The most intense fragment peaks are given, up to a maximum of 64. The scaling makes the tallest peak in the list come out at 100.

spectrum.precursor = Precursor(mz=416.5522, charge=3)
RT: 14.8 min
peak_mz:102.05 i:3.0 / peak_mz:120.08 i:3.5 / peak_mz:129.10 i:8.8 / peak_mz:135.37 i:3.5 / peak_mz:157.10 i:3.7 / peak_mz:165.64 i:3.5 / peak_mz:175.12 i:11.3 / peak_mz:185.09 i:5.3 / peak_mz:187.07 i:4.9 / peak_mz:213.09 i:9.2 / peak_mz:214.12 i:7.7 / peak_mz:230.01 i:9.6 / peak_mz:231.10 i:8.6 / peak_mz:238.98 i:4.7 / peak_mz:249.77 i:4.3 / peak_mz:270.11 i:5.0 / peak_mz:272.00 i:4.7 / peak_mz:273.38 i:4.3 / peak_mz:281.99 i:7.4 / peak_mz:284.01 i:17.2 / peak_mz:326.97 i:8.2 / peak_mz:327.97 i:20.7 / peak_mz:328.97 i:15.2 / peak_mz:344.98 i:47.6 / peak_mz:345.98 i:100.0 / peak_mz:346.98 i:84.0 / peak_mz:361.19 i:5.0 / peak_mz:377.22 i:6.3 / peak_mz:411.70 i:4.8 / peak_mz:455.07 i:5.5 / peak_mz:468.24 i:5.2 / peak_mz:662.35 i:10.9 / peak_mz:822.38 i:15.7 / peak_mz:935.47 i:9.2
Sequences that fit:
1. VGGVLC(cam)TEEKR, probability 0.99
PTMs: carbamidomethylation on C6
Calculated monoisotopic mass: 1246.6340 Da
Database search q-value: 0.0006
Protein match: Ubinuclein-1 (UBN1, Q9NPG3)
Organism: Homo sapiens
Stretches of unproven order: V1-G2, T7-K10
Ions assigned: E immonium 102.05, a2 129.10, b2 157.10, y1 175.12, b3 214.12, y6^2 411.70, y7^2 468.24, y5 662.35, y6 822.38, y7 935.47

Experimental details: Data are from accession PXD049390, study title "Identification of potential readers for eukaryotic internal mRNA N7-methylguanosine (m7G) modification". Sample origin: Homo sapiens. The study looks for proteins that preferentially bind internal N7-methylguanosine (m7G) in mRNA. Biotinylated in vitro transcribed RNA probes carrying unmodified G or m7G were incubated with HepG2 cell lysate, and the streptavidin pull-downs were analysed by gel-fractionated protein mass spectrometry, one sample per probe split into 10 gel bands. Recorded for this sample: strain: HepG2; material: cell lysate; extract: biotinylated RNA probe streptavidin pull-down; fraction: gel band 02. Proteins were proteolysed with trypsin. For these measurements the instrument was Orbitrap Fusion Lumos.